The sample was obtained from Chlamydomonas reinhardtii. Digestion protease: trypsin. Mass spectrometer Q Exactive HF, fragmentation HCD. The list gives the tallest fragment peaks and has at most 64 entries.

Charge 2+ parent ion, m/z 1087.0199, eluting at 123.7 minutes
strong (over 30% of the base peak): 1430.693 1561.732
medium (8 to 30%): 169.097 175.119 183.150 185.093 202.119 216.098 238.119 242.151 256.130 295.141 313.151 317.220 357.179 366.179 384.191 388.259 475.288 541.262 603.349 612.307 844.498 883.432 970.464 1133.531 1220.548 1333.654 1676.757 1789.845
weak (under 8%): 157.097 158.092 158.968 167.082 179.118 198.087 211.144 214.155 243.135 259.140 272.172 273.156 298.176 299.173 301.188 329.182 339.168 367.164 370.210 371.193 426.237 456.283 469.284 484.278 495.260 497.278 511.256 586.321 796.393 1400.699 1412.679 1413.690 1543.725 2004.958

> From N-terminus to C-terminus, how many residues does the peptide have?
It has 20 residues.

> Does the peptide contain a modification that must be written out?
No.

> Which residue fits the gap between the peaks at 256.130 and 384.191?
The step is 128.061; glutamine (Q) has residue mass 128.059 and matches it.

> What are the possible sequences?
APSQLDMPLSYSSSSQAFTR (prob. 99%)

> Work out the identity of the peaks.
* 175.119 = y1
* 796.393 = y7
* 883.432 = y8
* 970.464 = y9
* 1133.531 = y10
* 1220.548 = y11
* 1333.654 = y12
* 1430.693 = y13
* 1561.732 = y14
* 1676.757 = y15
* 1789.845 = y16
* 2004.958 = y18
* 169.097 = b2
* 256.130 = b3
* 384.191 = b4
* 497.278 = b5
* 612.307 = b6
* 158.092 = y1-NH3
* 259.140 = y2-NH3
* 1412.679 = y13-H2O
* 1413.690 = y13-NH3
* 1543.725 = y14-H2O
* 238.119 = b3-H2O
* 366.179 = b4-H2O
* 367.164 = b4-NH3
* 157.097 = internal PS-CO
* 167.082 = internal PS-H2O
* 183.150 = internal PL-CO
* 185.093 = internal PS
* 198.087 = internal SQ-H2O
* 211.144 = internal PL
* 214.155 = internal QL-CO
* 216.098 = internal SQ
* 242.151 = internal QL
* 295.141 = internal PSQ-H2O
* 298.176 = internal PLS
* 313.151 = internal PSQ
* 329.182 = internal SQL
* 357.179 = internal QLD
* 426.237 = internal PSQL
* 541.262 = internal PSQLD

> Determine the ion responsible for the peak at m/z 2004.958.
Identity of m/z 2004.958: y18 - the last 18 residues (SQLDMPLSYSSSSQAFTR), charge 1+.

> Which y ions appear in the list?
y1, y7, y8, y9, y10, y11, y12, y13, y14, y15, y16 and y18.